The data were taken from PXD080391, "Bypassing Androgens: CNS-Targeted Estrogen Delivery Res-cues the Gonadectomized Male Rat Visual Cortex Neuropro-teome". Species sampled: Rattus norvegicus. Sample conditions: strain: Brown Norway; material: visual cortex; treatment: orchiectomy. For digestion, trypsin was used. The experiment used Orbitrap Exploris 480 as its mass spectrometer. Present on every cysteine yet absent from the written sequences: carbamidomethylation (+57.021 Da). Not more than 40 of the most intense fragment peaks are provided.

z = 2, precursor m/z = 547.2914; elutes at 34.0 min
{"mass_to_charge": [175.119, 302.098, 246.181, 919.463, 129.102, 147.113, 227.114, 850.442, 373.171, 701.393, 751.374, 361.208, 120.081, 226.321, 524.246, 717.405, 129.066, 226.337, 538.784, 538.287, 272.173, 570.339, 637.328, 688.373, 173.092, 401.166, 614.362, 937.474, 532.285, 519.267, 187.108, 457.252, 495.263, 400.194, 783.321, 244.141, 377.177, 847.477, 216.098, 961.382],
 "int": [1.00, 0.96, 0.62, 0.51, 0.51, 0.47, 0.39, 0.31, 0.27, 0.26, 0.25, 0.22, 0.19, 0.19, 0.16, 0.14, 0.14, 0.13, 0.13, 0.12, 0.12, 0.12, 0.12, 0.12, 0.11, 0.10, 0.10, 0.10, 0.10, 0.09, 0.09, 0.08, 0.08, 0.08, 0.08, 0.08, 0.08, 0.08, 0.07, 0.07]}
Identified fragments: 175.119 is y1, 377.177 is y3, 524.246 is y4, 637.328 is y5, 751.374 is y6, 850.442 is y7, 244.141 is b2, 457.252 is b4, 570.339 is b5, 717.405 is b6, 919.463 is b8, 495.263 is y8-NH3(2+), 227.114 is b2-NH3, 538.287 is prec-H2O(2+), 538.784 is prec-NH3(2+), 120.081 is imm. F
Sequence: SRVNLFSDR
Probability correct: 0.99
Elemental formula: C46H76N16O15
Calculated mass: 1092.5676 Da
Mass error: +0.6 ppm
Intensity explained: 43%
Protein: Thy-1 membrane glycoprotein (Thy1, P01830)
Measured neutral mass: 1092.568 Da